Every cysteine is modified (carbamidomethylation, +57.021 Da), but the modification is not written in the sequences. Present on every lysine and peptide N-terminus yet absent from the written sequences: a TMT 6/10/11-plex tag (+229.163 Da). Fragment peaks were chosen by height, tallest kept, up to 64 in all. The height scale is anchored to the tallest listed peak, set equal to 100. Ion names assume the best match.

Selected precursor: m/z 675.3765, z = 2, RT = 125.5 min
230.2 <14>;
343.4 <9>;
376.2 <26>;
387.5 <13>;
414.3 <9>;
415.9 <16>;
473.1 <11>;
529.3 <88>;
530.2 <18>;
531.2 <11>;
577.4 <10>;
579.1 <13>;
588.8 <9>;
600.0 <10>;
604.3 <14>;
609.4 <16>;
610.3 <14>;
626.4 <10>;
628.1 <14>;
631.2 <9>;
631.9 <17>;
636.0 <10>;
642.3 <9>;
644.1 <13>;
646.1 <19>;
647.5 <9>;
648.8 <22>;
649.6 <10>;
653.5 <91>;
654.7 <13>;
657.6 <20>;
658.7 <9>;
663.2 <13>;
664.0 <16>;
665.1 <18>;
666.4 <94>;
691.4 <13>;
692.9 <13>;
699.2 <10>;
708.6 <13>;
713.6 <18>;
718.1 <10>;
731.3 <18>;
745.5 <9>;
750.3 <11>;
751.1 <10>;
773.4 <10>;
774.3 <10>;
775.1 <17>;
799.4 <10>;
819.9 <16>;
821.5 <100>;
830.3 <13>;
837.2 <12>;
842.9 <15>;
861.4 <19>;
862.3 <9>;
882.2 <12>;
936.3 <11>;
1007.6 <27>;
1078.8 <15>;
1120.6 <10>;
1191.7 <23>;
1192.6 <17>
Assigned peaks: {"577.4": "y5+", "708.6": "y6+", "821.5": "y7+", "1007.6": "y9+", "343.4": "b1+", "414.3": "b2+", "529.3": "b3+", "642.3": "b4+", "773.4": "b5+", "1078.8": "b8+", "691.4": "y6-NH3+", "666.4": "p-H2O++", "530.2": "b3+ M+1"}
Top hit: LADIMGFTPR
Match confidence: secure, 99%
Modifications: only the fixed ones | Monoisotopic mass: 1348.7376 Da | Explained intensity: 35% | Bonds covered: 6 of 9 | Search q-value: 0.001 | Measured neutral mass: 1348.738 Da | Order not shown by the fragments: G6-T8, P9-R10

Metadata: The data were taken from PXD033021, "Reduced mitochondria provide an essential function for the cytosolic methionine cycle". The sample material stems from Paratrimastix pyriformis. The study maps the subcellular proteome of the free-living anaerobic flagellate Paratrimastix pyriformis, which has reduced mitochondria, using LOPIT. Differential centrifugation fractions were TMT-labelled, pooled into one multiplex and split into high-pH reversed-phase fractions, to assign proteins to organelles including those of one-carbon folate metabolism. Recorded for this sample: material: cells; tmt channels: differential centrifugation subcellular fractions (LOPIT). The proteins underwent trypsin digestion. How were the spectra acquired? On Orbitrap Fusion, using CID. The fragment scans are low resolution (about ±0.5 m/z).